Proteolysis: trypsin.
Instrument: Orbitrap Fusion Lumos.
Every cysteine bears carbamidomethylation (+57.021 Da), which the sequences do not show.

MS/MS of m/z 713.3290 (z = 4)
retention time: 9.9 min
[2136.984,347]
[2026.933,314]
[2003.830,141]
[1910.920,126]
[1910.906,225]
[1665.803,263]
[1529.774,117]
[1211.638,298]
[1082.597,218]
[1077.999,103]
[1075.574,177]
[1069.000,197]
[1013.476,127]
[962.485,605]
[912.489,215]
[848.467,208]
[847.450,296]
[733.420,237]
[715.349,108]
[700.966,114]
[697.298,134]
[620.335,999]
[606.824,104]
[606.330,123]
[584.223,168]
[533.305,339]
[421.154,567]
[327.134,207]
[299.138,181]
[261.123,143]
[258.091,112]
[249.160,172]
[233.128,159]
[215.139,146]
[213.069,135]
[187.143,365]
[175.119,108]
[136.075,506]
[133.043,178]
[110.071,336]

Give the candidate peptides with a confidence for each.
CPYYIQDSGTHVGCHLDNLSGLTSR (firm)

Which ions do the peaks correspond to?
[(620.335, "y6"), (962.485, "y9"), (421.154, "b3"), (136.075, "imm Y"), (187.143, "int(LT-CO)"), (2136.984, "y20-NH3"), (533.305, "y5"), (110.071, "imm H"), (847.450, "y8"), (1665.803, "y15"), (733.420, "y7"), (327.134, "int(YY)"), (1069.000, "y20-NH3++"), (299.138, "int(YY-CO)"), (133.043, "a1"), (1075.574, "y10"), (584.223, "b4"), (233.128, "int(PY-CO)"), (215.139, "int(LT)"), (261.123, "int(PY)"), (2003.830, "b17"), (697.298, "b5"), (1013.476, "y19++"), (1910.920, "y18"), (258.091, "b2"), (175.119, "y1"), (715.349, "y13++"), (606.824, "y11++")]

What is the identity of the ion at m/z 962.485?
The ion at m/z 962.485 is y9, corresponding to the last 9 residues (DNLSGLTSR), charge 1+.

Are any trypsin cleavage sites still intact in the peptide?
Missed cleavages: none.

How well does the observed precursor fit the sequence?
We calculate m/z 713.3288, so the error is +0.3 ppm.